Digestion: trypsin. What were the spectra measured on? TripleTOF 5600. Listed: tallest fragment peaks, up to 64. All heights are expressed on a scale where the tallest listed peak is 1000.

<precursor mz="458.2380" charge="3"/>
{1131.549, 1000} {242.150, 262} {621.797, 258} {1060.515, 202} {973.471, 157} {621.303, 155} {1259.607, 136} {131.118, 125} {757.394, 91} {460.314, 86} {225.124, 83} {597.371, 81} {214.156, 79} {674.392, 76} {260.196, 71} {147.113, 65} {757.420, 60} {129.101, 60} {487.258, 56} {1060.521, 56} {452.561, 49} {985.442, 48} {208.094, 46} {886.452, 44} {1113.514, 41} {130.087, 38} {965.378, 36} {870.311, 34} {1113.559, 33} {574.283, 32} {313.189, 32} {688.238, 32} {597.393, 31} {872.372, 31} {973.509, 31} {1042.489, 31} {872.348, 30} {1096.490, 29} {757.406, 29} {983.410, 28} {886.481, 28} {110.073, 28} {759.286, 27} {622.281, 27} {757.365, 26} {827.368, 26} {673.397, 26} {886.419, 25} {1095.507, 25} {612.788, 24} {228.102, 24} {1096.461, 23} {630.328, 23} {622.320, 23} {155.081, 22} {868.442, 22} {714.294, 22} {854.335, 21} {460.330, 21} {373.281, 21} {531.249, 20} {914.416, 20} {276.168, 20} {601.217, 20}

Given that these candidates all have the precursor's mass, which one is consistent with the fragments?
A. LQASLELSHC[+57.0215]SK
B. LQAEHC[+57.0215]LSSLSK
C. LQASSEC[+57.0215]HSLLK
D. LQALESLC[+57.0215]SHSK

C; LQASSEC[+57.0215]HSLLK.

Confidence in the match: 0.99
Peak annotations: 147.113 y1, 260.196 y2, 373.281 y3, 460.314 y4, 597.371 y5, 757.406 y6, 886.452 y7, 973.471 y8, 1060.515 y9, 1131.549 y10, 1259.607 y11, 242.150 b2, 313.189 b3, 487.258 b5, 1113.514 b10, 130.087 y1-NH3, 868.442 y7-H2O, 1042.489 y9-H2O, 621.303 y11-H2O++, 621.797 y11-NH3++, 225.124 b2-NH3, 759.286 b7-NH3, 1095.507 b10-H2O, 1096.461 b10-NH3, 214.156 a2, 452.561 parent-NH3+++, 110.073 immonium H